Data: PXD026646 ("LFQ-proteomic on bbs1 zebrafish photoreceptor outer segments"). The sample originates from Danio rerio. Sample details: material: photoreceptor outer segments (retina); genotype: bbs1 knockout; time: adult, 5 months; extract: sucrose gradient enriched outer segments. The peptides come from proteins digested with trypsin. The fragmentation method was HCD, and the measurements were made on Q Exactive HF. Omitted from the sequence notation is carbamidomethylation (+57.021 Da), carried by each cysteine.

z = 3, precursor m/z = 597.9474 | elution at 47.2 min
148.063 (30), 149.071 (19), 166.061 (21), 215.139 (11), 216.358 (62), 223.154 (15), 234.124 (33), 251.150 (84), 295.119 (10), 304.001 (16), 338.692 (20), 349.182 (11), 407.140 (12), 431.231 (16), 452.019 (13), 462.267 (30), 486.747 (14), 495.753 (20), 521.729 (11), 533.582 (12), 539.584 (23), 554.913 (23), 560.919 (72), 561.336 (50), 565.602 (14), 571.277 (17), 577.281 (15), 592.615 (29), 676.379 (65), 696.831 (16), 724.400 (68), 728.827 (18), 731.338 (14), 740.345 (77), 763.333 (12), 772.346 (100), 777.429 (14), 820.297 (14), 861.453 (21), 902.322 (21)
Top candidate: HNNCM[+15.9949]ASALTPAIYGR (prob. 60%); or none of these (prob. 40%)
Peak labels: 338.692 y6++; 407.140 b7-H2O++; 676.379 y6; 772.346 b14-NH3++; 777.429 y7; 902.322 b8
Probably mixed in: LHSGM[+15.9949]FDEHYVLSSR (3+, m/z 598.61): 251.150 b2; 349.182 y3; 462.267 y4; 561.336 y5; 724.400 y6; 861.453 y7